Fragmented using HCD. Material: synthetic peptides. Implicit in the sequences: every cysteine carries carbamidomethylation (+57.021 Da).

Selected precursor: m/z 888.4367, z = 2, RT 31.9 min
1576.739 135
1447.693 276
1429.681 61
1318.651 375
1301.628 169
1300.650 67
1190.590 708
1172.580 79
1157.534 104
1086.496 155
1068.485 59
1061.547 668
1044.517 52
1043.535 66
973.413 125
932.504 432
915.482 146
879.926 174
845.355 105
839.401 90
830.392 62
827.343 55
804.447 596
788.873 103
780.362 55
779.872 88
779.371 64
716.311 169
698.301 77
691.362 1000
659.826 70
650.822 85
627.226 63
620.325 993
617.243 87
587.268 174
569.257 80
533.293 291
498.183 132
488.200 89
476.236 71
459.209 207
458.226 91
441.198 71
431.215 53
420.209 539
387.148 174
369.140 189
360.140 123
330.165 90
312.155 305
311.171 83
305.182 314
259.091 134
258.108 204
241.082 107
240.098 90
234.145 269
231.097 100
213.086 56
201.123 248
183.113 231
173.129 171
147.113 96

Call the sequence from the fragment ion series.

The precursor at m/z 888.4367, charge 2+, has a neutral mass of 1774.859 Da.

From a start of water plus a proton (19.018), the y ions read from the C-terminal end:
y1 147.113: +128.095 = K
y2 234.145: +87.032 = S
y3 305.182: +71.037 = A
y4 420.209: +115.027 = D
y5 533.293: +113.084 = L/I
y6 620.325: +87.032 = S
y7 691.362: +71.037 = A
y8 804.447: +113.085 = L/I
y9 932.504: +128.057 = Q
y10 1061.547: +129.043 = E
y11 1190.590: +129.043 = E
y12 1318.651: +128.061 = Q
y13 1447.693: +129.042 = E
From: last y ion; to: whole peptide (MH+); difference: 328.17 = a stretch that the mass alone does not identify

Start at 1.007 (a proton) and follow the b series from the N-terminus:
b2 201.123: +200.116 = tentatively L/I + S, or T + V, order unknown
b4 458.226: +257.103 = tentatively A + W, or C(+57.02) + P, or E + Q, order unknown

Given the precursor mass, the b ion at 201.123 and the y ion at 1447.693 break bonds that are 128.06 apart: Q

Putting the steps together: (200.116 Da)QEQEEQLASLDASK. This is not a full sequence. Any L could be I.

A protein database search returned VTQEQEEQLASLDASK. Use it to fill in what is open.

VT accounts for the 200.116 gap (calc. 200.116).
Calculated mass 1774.858 Da; observed 1774.859 Da.

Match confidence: 99%
Peak labels:
m/z 147.113: y1
m/z 173.129: a2
m/z 183.113: b2-18
m/z 201.123: b2
m/z 231.097: internal EE-28
m/z 234.145: y2
m/z 240.098: internal QE-18
m/z 241.082: internal EE-18
m/z 258.108: internal QE
m/z 259.091: internal EE
m/z 305.182: y3
m/z 311.171: b3-18
m/z 312.155: b3-17
m/z 369.140: internal EQE-18
m/z 387.148: internal EQE
m/z 420.209: y4
m/z 441.198: b4-17
m/z 458.226: b4
m/z 533.293: y5
m/z 569.257: b5-17
m/z 620.325: y6
m/z 650.822: y12-18^2
m/z 659.826: y12^2
m/z 691.362: y7
m/z 698.301: b6-17
m/z 779.371: y14-18^2
m/z 779.872: y14-17^2
m/z 804.447: y8
m/z 827.343: b7-17
m/z 830.392: y15-17^2
m/z 879.926: precursor-17^2
m/z 915.482: y9-17
m/z 932.504: y9
m/z 1043.535: y10-18
m/z 1044.517: y10-17
m/z 1061.547: y10
m/z 1068.485: b9-17
m/z 1172.580: y11-18
m/z 1190.590: y11
m/z 1300.650: y12-18
m/z 1301.628: y12-17
m/z 1318.651: y12
m/z 1429.681: y13-18
m/z 1447.693: y13